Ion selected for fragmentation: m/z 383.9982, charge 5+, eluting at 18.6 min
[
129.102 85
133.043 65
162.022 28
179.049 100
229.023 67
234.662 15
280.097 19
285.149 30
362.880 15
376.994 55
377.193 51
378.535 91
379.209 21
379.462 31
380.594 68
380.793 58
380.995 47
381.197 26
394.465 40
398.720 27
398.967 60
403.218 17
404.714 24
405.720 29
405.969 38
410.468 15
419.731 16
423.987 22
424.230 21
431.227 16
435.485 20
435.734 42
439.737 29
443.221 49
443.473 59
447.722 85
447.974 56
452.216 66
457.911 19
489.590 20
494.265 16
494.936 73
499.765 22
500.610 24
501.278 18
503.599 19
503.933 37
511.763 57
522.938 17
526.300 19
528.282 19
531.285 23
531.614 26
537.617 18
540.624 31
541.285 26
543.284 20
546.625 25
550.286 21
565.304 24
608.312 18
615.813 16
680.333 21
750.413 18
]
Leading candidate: KYNRRPAETNLRHTC[Carbamidomethyl]
Match confidence: 90%
Calculated monoisotopic mass: 1914.9595 Da
Precursor mass error: -2.5 ppm
Bond coverage: 4 of 14
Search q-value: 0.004
Protein match: Glutamine synthetase (GLUL, P15104)
Residues whose order the peaks leave open: K1-N10, L11-R12
Peak identities:
179.049	y1
280.097	y2
615.813	b10^2
750.413	b12^2
500.610	b12^3
499.765	b8-17^2
550.286	b9-17^2
380.594	precursor-17^5
133.043	immonium C(cam)
380.793	precursor-17^5 13C
380.995	precursor-17^5 13C2
381.197	precursor-17^5 13C3

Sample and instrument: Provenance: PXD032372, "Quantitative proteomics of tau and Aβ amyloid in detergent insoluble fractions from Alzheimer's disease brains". Species of origin: Homo sapiens. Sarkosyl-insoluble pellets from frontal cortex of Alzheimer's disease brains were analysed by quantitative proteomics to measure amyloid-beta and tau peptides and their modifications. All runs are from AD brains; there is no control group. Sample details: material: frontal cortex; clinical group: Alzheimer's disease. The protein sample was treated with Lys-N for digestion. Instrument and fragmentation method: Orbitrap Eclipse, HCD.